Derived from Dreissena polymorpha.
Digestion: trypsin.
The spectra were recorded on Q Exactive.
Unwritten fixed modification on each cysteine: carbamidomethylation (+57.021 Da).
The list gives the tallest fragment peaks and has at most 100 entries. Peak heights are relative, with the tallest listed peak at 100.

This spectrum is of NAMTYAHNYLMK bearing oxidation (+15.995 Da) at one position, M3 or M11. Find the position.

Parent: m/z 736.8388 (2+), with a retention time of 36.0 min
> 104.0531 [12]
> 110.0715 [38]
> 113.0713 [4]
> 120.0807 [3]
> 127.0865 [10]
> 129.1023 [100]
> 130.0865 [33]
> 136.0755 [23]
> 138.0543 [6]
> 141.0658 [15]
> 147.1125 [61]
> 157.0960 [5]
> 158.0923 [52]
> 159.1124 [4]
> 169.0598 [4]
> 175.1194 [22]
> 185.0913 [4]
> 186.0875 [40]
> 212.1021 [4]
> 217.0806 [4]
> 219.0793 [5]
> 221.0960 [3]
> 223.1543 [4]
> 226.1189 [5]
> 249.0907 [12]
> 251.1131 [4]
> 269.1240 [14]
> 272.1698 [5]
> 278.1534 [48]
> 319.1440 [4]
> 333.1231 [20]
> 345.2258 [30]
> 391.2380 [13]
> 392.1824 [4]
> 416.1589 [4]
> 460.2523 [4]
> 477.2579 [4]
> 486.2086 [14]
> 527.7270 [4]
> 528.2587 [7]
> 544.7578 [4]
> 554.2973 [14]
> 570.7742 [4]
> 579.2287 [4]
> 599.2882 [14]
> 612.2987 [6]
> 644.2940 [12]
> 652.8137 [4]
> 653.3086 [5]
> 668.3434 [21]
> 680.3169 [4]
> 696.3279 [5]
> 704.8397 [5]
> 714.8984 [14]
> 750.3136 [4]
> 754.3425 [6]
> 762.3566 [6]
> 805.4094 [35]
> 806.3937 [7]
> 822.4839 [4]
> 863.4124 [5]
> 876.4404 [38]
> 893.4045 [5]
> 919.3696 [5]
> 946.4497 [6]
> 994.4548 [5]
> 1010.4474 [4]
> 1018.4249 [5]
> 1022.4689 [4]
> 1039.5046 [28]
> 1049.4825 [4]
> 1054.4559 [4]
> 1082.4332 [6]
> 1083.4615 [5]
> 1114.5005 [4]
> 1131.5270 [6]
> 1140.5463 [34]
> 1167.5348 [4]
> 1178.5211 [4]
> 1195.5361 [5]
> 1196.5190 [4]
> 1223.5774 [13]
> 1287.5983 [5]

NAM[Oxidation]TYAHNYLMK, with M3 as the site. Putting the modification on M3 matches y2 at 278.1534, y6 at 805.4094 and y7 at 876.4404; putting it on M11 does not.

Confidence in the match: confident, 99%
Peak identities: 129.1023 y1-H2O, 147.1125 y1, 158.0923 a2, 278.1534 y2, 186.0875 b2, 110.0715 immonium H, 876.4404 y7, 805.4094 y6, 1140.5463 y9, 130.0865 y1-NH3, 1039.5046 y8, 136.0755 immonium Y, 668.3434 y5, 333.1231 b3, 554.2973 y4, 486.2086 internal-YAHN, 269.1240 b3-CH4SO, 391.2380 y3, 249.0907 internal-M[Oxidation]T, 644.2940 y10 2+, 104.0531 immonium M, 528.2587 internal-HNYL, 1082.4332 b9, 1131.5270 b10-CH4SO, 612.2987 y10-CH4SO 2+, 704.8397 prec-CH4SO 2+, 219.0793 internal-AM[Oxidation], 919.3696 b8, 1195.5361 b10, 1287.5983 y10, 169.0598 b2-NH3, 570.7742 y9 2+, 579.2287 b5-H2O, 416.1589 b4-H2O, 1022.4689 y8-NH3, 221.0960 internal-M[Oxidation]T-CO